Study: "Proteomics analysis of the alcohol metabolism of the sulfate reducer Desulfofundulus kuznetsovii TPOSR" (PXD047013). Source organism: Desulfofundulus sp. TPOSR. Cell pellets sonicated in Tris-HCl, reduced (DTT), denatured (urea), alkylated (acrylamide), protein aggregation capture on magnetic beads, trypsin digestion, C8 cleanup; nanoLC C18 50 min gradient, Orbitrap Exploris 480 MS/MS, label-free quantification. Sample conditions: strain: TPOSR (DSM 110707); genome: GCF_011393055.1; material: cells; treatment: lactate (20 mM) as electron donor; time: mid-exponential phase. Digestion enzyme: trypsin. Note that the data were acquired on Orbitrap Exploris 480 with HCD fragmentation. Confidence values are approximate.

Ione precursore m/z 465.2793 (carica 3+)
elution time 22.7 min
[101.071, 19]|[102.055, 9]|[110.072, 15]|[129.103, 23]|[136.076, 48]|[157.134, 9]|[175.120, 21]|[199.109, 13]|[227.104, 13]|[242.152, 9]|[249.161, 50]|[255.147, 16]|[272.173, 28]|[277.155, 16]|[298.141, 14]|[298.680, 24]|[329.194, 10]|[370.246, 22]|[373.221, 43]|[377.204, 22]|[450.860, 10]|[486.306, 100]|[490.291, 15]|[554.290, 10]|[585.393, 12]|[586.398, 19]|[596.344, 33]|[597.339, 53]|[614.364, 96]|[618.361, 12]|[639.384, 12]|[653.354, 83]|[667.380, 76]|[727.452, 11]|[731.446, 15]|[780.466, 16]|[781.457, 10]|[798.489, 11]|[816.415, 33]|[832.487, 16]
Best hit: GKALPEALQITPR (secure)
PTMs: none | Elemental formula: C62H108N18O18 | Mass error: +5.1 ppm | Backbone bonds with an ion: 8 of 12 | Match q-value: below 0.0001 | Source protein: Nitrogen fixation protein NifU (SAMN02745219_02249, A0A1M6I8N6) | Location: 91-103 | Measured neutral mass: 1392.816 Da | Residues whose order the peaks leave open: G1-L4, P5-E6
Peaks accounted for: 486.306 [y(4)], 614.364 [y(5)], 667.380 [b(7)], 597.339 [y(5)-NH3], 373.221 [y(3)], 596.344 [b(6)], 272.173 [y(2)], 298.680 [y(5)-H2O++], 370.246 [b(4)], 175.120 [y(1)], 101.071 [immonium Q], 780.466 [b(8)], 255.147 [y(2)-NH3], 298.141 [PEA internal], 199.109 [TP internal], 227.104 [PE internal], 639.384 [a(7)], 798.489 [y(7)], 727.452 [y(6)], 781.457 [y(7)-NH3], 242.152 [LQ internal], 102.055 [immonium E]
Likely interfering peptide: LYYLTEK/2 at m/z 465.25, with 277.155 [b(2)], 377.204 [y(3)], 490.291 [y(4)], 653.354 [y(5)], 816.415 [y(6)]